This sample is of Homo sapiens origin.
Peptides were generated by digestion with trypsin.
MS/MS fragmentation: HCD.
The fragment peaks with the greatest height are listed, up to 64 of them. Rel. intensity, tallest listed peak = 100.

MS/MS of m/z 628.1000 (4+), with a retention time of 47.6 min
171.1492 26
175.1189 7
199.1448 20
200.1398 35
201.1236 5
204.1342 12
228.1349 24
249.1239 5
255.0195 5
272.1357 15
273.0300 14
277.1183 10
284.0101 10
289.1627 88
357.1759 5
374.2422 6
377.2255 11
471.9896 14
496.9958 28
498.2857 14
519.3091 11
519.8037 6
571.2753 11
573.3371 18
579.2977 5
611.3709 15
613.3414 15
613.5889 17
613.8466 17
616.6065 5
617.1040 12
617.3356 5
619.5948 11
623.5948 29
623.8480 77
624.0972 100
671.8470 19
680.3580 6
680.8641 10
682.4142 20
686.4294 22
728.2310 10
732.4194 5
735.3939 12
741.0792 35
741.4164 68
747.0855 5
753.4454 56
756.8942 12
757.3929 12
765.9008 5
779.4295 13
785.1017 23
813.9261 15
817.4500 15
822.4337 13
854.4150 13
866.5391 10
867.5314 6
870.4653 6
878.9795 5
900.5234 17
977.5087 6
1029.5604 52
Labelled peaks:
y1 175.12
int LN-CO 200.14
int LS 201.12
int LN 228.13
y2-NH3 272.14
y2 289.16
b7^2 377.23
b4 498.29
b5 611.37
p-H2O^4 623.59
p-NH3^4 623.85
p-NH3^4 13C 624.10
y12-NH3^2 671.85
y12^2 680.36
y12^2 13C 680.86
b6 682.41
b21^3 741.08
b21^3 13C 741.42
b7 753.45
y14-NH3^2 756.89
y14-NH3^2 13C 757.39
y22^3 785.10
y15-NH3^2 813.93
y15^2 822.43
b8 866.54
y16-NH3^2 870.47
y16^2 878.98
Interpretation: RPLMLAALNGLSVARVSGREENR [90%]
Error: +0.1 ppm | Backbone bonds with an ion: 9 of 22 | Organism: Homo sapiens